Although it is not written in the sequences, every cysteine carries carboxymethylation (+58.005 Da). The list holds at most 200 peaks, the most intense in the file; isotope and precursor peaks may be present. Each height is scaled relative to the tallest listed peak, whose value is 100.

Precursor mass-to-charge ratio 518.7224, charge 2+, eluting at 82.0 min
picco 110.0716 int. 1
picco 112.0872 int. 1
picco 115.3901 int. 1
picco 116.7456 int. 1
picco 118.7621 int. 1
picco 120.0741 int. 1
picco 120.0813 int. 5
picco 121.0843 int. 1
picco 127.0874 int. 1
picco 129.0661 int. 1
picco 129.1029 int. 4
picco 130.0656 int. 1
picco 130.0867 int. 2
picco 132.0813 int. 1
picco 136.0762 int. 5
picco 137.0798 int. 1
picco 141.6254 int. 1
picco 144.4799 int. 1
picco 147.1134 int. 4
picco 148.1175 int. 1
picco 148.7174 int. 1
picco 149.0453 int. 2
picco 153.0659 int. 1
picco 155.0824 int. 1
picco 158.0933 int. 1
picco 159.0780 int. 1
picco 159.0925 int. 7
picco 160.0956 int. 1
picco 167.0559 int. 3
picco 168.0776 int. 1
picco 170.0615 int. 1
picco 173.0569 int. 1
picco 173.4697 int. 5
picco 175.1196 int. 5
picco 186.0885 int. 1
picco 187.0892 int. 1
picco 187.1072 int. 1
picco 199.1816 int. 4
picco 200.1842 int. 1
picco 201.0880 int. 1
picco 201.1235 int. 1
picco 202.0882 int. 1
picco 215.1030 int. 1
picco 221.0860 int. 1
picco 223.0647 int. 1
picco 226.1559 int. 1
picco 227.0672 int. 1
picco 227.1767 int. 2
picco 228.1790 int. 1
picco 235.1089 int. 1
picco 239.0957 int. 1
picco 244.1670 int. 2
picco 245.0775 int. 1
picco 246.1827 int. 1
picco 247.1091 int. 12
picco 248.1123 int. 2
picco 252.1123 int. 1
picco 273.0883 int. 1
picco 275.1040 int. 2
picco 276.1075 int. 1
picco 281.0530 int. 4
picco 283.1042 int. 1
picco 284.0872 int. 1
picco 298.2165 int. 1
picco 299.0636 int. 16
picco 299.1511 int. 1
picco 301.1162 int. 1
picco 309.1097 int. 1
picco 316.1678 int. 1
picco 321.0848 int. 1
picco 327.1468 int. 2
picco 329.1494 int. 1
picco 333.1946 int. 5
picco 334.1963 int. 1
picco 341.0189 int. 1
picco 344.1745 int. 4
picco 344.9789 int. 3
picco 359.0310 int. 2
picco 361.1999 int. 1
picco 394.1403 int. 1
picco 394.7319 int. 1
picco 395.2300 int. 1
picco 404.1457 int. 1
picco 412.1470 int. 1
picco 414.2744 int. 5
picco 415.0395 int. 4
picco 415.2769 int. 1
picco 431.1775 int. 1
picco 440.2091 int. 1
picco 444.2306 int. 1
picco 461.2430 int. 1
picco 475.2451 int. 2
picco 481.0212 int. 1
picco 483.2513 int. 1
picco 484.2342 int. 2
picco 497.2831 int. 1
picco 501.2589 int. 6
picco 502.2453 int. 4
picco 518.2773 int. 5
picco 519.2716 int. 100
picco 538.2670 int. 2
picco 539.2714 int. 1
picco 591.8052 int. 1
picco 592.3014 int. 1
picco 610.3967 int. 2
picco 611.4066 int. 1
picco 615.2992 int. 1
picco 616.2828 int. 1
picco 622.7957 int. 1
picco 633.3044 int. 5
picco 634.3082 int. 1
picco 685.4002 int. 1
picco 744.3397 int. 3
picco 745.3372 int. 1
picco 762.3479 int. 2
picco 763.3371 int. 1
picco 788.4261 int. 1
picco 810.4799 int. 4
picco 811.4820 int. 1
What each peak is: 147.1134 y1, 333.1946 y2, 633.3044 y5, 762.3479 y6, 275.1040 b2, 404.1457 b3, 129.1029 y1-H2O, 130.0867 y1-NH3, 316.1678 y2-NH3, 444.2306 y3-NH3, 615.2992 y5-H2O, 616.2828 y5-NH3, 744.3397 y6-H2O, 247.1091 a2, 301.1162 DGQ internal, 136.0762 imm(Y), 159.0925 imm(W), 137.0798 imm(Y) isotope, 148.1175 y1 isotope, 160.0956 imm(W) isotope, 248.1123 a2 isotope, 276.1075 b2 isotope, 334.1963 y2 isotope, 634.3082 y5 isotope, 745.3372 y6-H2O isotope
Assignment: (-17.03)-QYEDGQWK (confident, 98%)
Precursor error: +0.5 ppm
Bond coverage: 4 of 7
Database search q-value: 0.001
Protein match: Myosin phosphatase Rho-interacting protein (MPRIP, Q6WCQ1)
Position in protein: 397-404
Protein's organism: Homo sapiens
Residues the ladder does not order: Q1-Y2, D4-Q6

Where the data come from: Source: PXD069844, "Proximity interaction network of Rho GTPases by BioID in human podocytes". The sample was taken from Homo sapiens. Recorded for this sample: material: immortalized podocytes, streptavidin pulldown; treatment: BioID bait Rac1; genotype: wild type. Cleavage enzyme: trypsin. Run on Orbitrap Fusion.